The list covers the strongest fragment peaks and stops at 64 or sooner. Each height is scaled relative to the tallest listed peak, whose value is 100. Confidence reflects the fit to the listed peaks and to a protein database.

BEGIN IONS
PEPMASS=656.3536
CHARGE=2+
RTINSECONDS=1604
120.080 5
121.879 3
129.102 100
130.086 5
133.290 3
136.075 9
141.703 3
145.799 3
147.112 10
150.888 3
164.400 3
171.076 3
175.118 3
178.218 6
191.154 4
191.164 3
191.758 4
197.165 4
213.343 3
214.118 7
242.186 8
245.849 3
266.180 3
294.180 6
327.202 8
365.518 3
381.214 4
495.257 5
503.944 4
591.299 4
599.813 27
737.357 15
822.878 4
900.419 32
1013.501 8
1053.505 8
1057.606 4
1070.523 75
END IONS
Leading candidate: LKGLYNQNSFK
Est. probability: 99%
Modifications: none | Molecular formula: C60H94N16O17 | Precursor mass error: -4.3 ppm | Backbone bonds with an ion: 9 of 10 | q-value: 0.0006 | Taxon: Flavobacterium johnsoniae | Measured neutral mass: 1310.693 Da | Order not shown by the fragments: N6-Q7
Ions assigned:
imm F	120.080
y1-H2O	129.102
y1-NH3	130.086
imm Y	136.075
y1	147.112
b2	242.186
y2	294.180
y3	381.214
y4	495.257
y10-NH3++	591.299
y10++	599.813
y6	737.357
y7	900.419
y8	1013.501
y9-NH3	1053.505
y9	1070.523

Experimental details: The origin of the sample is Flavobacterium johnsoniae UW101. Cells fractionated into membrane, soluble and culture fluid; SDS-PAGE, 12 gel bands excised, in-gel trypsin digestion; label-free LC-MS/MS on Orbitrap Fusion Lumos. Sample details: strain: UW101; extract: SDS-PAGE gel bands, trypsin digest. Enzymatic digestion was performed using trypsin. Data were collected on Orbitrap Fusion Lumos.